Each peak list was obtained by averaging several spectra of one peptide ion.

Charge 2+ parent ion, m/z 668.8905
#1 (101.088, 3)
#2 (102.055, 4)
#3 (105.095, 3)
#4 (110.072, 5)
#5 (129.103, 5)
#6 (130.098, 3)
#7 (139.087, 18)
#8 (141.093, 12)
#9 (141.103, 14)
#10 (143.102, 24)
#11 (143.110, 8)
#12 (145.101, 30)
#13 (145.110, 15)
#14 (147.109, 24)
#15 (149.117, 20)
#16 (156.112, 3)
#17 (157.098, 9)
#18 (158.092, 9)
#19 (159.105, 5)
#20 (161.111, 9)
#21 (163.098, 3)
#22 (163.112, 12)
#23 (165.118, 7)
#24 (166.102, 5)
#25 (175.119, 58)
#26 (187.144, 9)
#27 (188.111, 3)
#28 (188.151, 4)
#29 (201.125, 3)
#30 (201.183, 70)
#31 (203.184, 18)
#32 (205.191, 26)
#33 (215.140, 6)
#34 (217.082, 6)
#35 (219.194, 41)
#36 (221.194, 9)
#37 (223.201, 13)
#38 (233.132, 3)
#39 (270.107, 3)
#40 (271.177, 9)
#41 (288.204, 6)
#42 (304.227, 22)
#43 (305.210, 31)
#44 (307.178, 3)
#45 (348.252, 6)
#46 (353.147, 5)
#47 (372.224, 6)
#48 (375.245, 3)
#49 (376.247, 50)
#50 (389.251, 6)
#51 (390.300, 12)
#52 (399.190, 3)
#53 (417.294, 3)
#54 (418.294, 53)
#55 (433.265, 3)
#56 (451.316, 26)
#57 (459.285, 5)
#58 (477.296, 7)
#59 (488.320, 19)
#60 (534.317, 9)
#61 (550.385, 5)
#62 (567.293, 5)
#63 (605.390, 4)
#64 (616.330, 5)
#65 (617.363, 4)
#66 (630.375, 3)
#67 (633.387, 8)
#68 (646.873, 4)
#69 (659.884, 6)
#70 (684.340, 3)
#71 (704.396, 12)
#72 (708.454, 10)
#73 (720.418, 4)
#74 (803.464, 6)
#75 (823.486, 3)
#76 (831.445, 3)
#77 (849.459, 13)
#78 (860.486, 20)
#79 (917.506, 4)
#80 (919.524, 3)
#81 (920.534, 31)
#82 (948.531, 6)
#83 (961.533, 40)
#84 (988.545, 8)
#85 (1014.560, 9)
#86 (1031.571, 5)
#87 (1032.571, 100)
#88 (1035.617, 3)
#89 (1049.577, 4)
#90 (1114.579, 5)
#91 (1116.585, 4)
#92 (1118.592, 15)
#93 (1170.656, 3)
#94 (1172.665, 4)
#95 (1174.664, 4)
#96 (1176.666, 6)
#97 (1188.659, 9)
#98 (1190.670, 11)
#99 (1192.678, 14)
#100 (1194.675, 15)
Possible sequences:
1. (itraq8)-ATGVSEVTIR, probability 99%
Elemental formula: C50[13C]7H101N16[15N]O19
Explained intensity: 32%
Source protein: Uncharacterized HTH-type transcriptional regulator YciT (yciT, P76034)
Protein's organism: Escherichia coli
Order not fixed by the main ion series: none
Ion assignments: 102.055 imm E, 158.092 y1-NH3, 175.119 y1, 271.177 y2-NH3, 288.204 y2, 305.210 whole tag, 348.252 a1, 372.224 y3-NH3, 376.247 b1, 389.251 y3, 459.285 b2-H2O, 477.296 b2, 488.320 y4, 534.317 b3, 605.390 a4, 617.363 y5, 633.387 b4, 659.884 parent-H2O++, 704.396 y6, 720.418 b5, 803.464 y7, 831.445 b6-H2O, 849.459 b6, 860.486 y8, 920.534 a7, 948.531 b7, 961.533 y9, 1031.571 b8-H2O, 1049.577 b8

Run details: This sample is of Escherichia coli origin. Fragmentation type: HCD.